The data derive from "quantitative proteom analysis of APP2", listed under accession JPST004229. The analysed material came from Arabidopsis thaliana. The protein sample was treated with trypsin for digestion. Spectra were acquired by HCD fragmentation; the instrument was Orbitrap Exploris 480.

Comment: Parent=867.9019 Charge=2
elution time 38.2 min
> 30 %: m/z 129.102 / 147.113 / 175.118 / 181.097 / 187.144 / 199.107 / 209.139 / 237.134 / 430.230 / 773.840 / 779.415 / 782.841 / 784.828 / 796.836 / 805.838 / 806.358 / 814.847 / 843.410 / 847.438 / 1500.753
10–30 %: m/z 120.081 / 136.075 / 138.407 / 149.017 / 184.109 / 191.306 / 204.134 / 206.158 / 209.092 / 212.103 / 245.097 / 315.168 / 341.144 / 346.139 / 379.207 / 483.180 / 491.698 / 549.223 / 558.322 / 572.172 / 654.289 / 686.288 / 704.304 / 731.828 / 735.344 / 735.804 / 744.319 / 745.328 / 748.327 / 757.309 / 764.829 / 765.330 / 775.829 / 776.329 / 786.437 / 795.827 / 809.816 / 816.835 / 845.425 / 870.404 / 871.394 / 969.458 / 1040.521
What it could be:
- EPPNEQAVLNM[+15.9949]YEGK (prob. 90%)
Precursor error: -2.2 ppm; Share of listed intensity explained: 19%; Cleavages seen: 6 of 14; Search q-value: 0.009; Source protein: Prefoldin subunit 2 (PFD2, Q9LJ98); Taxon: Arabidopsis thaliana
Ions assigned: 129.102 is y1-H2O, 199.107 is a2, 147.113 is y1, 204.134 is y2, 549.223 is b5-H2O, 969.458 is y8, 209.092 is b2-H2O, 748.327 is b7-H2O, 136.075 is imm. Y, 757.309 is y6, 870.404 is y7, 1040.521 is y9, 315.168 is y3-H2O